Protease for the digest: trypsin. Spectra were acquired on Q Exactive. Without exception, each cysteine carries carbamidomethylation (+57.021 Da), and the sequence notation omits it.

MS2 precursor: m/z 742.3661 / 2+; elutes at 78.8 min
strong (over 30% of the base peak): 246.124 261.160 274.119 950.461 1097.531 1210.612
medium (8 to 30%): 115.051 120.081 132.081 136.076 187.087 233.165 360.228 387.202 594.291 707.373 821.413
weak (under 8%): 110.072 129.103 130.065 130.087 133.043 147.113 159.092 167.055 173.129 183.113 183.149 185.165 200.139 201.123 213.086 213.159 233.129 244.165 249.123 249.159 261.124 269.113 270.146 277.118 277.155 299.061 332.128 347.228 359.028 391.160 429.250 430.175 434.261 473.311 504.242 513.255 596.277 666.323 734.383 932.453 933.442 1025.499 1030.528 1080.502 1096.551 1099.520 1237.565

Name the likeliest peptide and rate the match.
SWLFENICSTVK (very high)

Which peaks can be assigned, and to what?
mz,ion
120.081,immonium F
129.103,y1-H2O
130.087,y1-NH3
133.043,immonium C(cam)
147.113,y1
159.092,immonium W
173.129,TV-CO internal
183.113,TV-H2O internal
201.123,TV internal
233.165,LF-CO internal
246.124,a2
249.123,FE-CO internal
261.160,LF internal
274.119,b2
277.118,FE internal
347.228,y3
387.202,b3
391.160,FEN internal
434.261,y4
504.242,LFEN internal
594.291,y5
707.373,y6
821.413,y7
932.453,y8-H2O
933.442,y8-NH3
950.461,y8
1080.502,y9-NH3
1097.531,y9
1210.612,y10